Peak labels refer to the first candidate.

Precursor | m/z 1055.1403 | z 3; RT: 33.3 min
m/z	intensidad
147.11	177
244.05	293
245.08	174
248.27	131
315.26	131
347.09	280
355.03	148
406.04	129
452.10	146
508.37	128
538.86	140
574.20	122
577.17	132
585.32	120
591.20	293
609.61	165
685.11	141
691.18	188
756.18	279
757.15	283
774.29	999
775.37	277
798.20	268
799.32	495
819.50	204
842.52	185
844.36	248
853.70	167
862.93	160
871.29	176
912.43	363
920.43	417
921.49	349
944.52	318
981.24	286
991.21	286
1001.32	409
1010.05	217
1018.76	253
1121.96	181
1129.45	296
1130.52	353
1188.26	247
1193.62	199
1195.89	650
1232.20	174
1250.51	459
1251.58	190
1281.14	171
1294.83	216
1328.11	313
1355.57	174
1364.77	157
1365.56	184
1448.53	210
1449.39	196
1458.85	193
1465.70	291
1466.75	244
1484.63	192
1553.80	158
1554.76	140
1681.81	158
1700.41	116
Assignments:
| m/z | ion |
|---|---|
| 147.11 | y1 |
| 347.09 | y3 |
| 591.20 | y5 |
| 819.50 | y7 |
| 920.43 | y8 |
| 1193.62 | y11 |
| 1250.51 | y12 |
| 1465.70 | y14 |
| 1195.89 | y22++ |
| 244.05 | b2 |
| 774.29 | b7 |
| 871.29 | b8 |
| 1129.45 | b10 |
| 1355.57 | b12 |
| 1458.85 | b27++ |
| 756.18 | b7-H2O |
| 574.20 | y5-NH3 or a5 |
| 775.37 | b7 isotope |
| 1251.58 | y12 isotope |
| 1466.75 | y14 isotope |
Sequence: KDNEDTAPEEPEQQSTNGSSVTEVDEVTK, 0.99
Elemental formula: C127H203N35O59 | Precursor mass error: +1.0 ppm | Backbone bonds with an ion: 14 of 28 | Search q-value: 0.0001 | Source protein: ATP-binding cassette sub-family F member 2 (abcf2.L, Q7ZWW5) | Taxon: Xenopus laevis

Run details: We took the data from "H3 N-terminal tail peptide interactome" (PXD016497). Sample from Xenopus laevis. Recorded for this sample: material: egg extract; extract: biotinylated H3.3 N-terminal tail peptide pull-down, streptavidin beads. Cleavage enzyme: trypsin. MS2 spectra: HCD, acquired on Orbitrap Fusion. Fragment masses are of low resolution, good to about 0.5 m/z.